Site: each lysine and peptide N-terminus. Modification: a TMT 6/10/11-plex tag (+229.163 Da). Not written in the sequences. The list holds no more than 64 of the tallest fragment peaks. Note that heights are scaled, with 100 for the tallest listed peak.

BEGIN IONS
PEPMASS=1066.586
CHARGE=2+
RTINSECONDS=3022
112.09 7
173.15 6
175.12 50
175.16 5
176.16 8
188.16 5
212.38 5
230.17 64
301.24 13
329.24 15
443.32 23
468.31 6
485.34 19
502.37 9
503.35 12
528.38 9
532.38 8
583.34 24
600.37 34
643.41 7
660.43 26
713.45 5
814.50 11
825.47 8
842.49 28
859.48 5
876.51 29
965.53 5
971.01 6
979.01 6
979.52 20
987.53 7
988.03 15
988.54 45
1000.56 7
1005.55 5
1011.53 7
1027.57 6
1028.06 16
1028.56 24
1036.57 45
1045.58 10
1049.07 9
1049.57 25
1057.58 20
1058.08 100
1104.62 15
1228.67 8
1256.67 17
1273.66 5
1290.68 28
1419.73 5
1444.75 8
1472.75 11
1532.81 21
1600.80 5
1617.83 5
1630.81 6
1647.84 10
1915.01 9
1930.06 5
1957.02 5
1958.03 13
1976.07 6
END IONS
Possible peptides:
  VRDLEGEVESEQKR (99%)
Chemical formula: C84[13C]8H156N24[15N]2O31 | Calculated monoisotopic mass: 2131.1639 Da | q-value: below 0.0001 | Precursor neutral mass: 2131.157 Da
Assigned peaks: 112.09 -> imm R-NH3, 175.12 -> y1+, 230.17 -> tag ion, 301.24 -> a1+, 329.24 -> b1+, 468.31 -> b2-NH3+, 485.34 -> b2+, 532.38 -> y2+, 583.34 -> b3-NH3+, 600.37 -> b3+, 643.41 -> y3-NH3+, 660.43 -> y3+, 713.45 -> b4+, 814.50 -> a5+, 825.47 -> b5-NH3+, 842.49 -> b5+, 859.48 -> y5-NH3+, 876.51 -> y5+, 1000.56 -> a7+, 1005.55 -> y6+, 1011.53 -> b7-NH3+, 1028.56 -> b7+, 1057.58 -> precursor-H2O++, 1058.08 -> precursor-NH3++, 1104.62 -> y7+, 1228.67 -> a9+, 1256.67 -> b9+, 1273.66 -> y9-NH3+, 1290.68 -> y9+, 1419.73 -> y10+, 1444.75 -> a11+, 1472.75 -> b11+, 1532.81 -> y11+, 1600.80 -> b12+, 1630.81 -> y12-NH3+, 1647.84 -> y12+

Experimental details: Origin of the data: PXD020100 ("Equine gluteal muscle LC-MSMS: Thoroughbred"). Source species: Equus caballus. The study asks which muscle proteins and pathways underlie susceptibility to recurrent exertional rhabdomyolysis in Thoroughbred racehorses. Gluteus medius biopsies from race-trained mares taken after exercise were compared between healthy controls and RER-susceptible horses (between episodes) by TMT-labelled quantitative proteomics; dantrolene-treated susceptible horses were studied by RNA-seq. The single deposited run is a merged TMT11 multiplex containing all samples. The sample: strain: Thoroughbred; material: gluteus medius muscle; mixed groups: 5 RER-susceptible and 5 control horses in one TMT11 multiplex. Enzyme used for proteolysis: trypsin. The mass spectrometer was Q Exactive HF.